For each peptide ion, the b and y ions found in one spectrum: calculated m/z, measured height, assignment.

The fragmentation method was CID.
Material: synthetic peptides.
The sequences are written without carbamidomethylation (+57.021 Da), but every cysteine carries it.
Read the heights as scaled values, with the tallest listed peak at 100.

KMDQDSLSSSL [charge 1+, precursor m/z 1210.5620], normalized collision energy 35
375.1697 12 b3
393.1980 5 y4
503.2282 9 b4
506.2820 7 y5
593.3141 5 y6
618.2552 100 b5
705.2872 22 b6
708.3410 5 y7
818.3713 79 b7
836.3996 24 y8
905.4033 38 b8
951.4266 5 y9
992.4354 31 b9
1079.4674 21 b10
1082.4670 7 y10

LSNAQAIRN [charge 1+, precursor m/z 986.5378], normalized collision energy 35
386.2034 4 b4
514.2620 4 b5
585.2991 12 b6
672.3787 8 y6
698.3832 7 b7
786.4217 6 y7
854.4843 100 b8
873.4537 10 y8

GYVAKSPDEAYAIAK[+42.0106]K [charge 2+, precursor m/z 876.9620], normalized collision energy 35
317.2183 3 y2
320.1605 12 b3
388.2554 9 y3
391.1976 13 b4
501.3395 4 y4
519.2925 6 b5
572.3766 7 y5
606.3246 26 b6
617.8193 2 y11^2
626.7958 2 b12^2
681.8668 10 y12^2
703.3774 1 b7
717.3854 14 y13^2
735.4399 4 y6
766.9196 8 y14^2
803.9092 2 b15^2
806.4771 6 y7
818.4043 6 b8
848.4512 3 y15^2
935.5197 13 y8
947.4469 3 b9
1018.4840 2 b10
1050.5466 3 y9
1147.5994 82 y10
1181.5474 5 b11
1234.6313 100 y11
1252.5845 4 b12
1362.7263 11 y12
1365.6685 15 b13
1433.7634 5 y13
1436.7056 5 b14
1606.8112 4 b15

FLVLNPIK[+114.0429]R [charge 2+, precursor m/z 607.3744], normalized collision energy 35
175.1190 3 y1
261.1598 35 b2
314.2005 3 y4^2
360.2282 49 b3
371.2219 5 y5^2
417.2568 6 y2
427.7640 11 y6^2
473.3122 19 b4
477.2982 40 y7^2
520.3186 2 b8^2
530.3409 4 y3
533.8402 5 y8^2
587.3552 32 b5
627.3937 100 y4
684.4079 2 b6
741.4366 97 y5
797.4920 5 b7
854.5207 49 y6
953.5891 23 y7
1039.6299 8 b8

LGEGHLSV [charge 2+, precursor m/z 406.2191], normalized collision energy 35
118.0863 4 y1
171.1128 39 b2
205.1183 21 y2
300.1554 12 b3
304.1635 2 b6^2
318.2024 8 y3
321.1663 6 y6^2
347.6796 28 b7^2
349.6770 5 y7^2
357.1768 9 b4
455.2613 3 y4
494.2358 20 b5
512.2827 30 y5
607.3198 30 b6
641.3253 75 y6
694.3519 44 b7
698.3468 100 y7

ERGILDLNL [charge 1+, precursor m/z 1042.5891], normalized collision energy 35
456.2565 1 b4
569.3406 5 b5
587.3399 3 y5
684.3675 100 b6
797.4516 5 b7
911.4945 16 b8
913.5466 34 y8

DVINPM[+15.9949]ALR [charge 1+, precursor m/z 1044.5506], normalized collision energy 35
359.2401 4 y3
442.2296 4 b4
539.2824 16 b5
603.3283 10 y5
717.3712 2 y6
757.3549 6 b7
830.4553 2 y7
870.4390 12 b8
929.5237 100 y8

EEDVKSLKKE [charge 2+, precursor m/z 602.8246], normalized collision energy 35
259.0925 11 b2
276.1554 64 y2
366.7343 6 y6^2
374.1194 21 b3
404.2504 19 y3
416.2686 50 y7^2
465.2505 26 b8^2
473.1878 9 b4
473.7820 73 y8^2
517.3344 10 y4
529.2980 100 b9^2
538.3033 89 y9^2
688.3148 6 b6
732.4614 37 y6
801.3989 17 b7
831.5298 43 y7
929.4938 37 b8
946.5568 19 y8